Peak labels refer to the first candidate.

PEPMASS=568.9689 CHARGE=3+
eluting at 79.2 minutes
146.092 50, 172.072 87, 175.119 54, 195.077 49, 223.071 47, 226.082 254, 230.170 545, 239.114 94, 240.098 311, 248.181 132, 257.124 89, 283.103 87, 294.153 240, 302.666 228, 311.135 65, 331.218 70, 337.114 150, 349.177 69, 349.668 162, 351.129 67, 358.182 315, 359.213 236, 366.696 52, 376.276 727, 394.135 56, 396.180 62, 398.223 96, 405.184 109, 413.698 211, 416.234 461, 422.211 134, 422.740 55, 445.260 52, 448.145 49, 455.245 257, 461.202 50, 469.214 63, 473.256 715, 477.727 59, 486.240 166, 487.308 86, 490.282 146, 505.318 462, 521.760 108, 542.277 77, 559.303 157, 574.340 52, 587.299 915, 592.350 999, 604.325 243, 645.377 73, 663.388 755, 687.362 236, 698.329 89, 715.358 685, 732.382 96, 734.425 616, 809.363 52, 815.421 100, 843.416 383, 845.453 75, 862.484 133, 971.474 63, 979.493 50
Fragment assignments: 376.276 = y1 +K(tmt) | 505.318 = y2 +E | 592.350 = y3 +S | 663.388 = y4 +A | 734.425 = y5 +A | 862.484 = y6 +Q | 359.213 = b1 +(tmt)-E | 416.234 = b2 +G | 473.256 = b3 +G | 587.299 = b4 +N | 715.358 = b5 +Q | 843.416 = b6 +Q | 971.474 = b7 +Q | 487.308 = y2-18 | 574.340 = y3-18 | 645.377 = y4-18 | 845.453 = y6-17 | 422.740 = y6-18^2 | 398.223 = b2-18 | 455.245 = b3-18 | 698.329 = b5-17 | 331.218 = a1 | 445.260 = a3 | 559.303 = a4 | 687.362 = a5 | 815.421 = a6 | 172.072 = internal GN | 257.124 = internal QQ | 230.170 = tag ion
Top candidate: (tmt)-EGGNQQQAASEK(tmt), 99%
Formula: C64[13C]8H119N19[15N]2O26
Calculated monoisotopic mass: 1703.8844 Da
Matched intensity: 69%
Backbone bonds with an ion: 11 of 11
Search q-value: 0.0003
Source protein: Golgin subfamily A member 4 (GOLGA4, Q13439)
Location: 1326-1337
Protein's organism: Homo sapiens
Observed mass: 1703.885 Da
Order not shown by the fragments: none

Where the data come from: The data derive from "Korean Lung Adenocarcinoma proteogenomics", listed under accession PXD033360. The sample originates from Homo sapiens. Sample details: material: lung tissue; clinical group: never-smoker lung adenocarcinoma without EGFR or ALK alteration; extract: tryptic peptides, high-pH reversed-phase fraction, global proteome; fraction: 12. Cleaved with trypsin. The peptide ions were fragmented by HCD; the mass spectrometer was Q Exactive.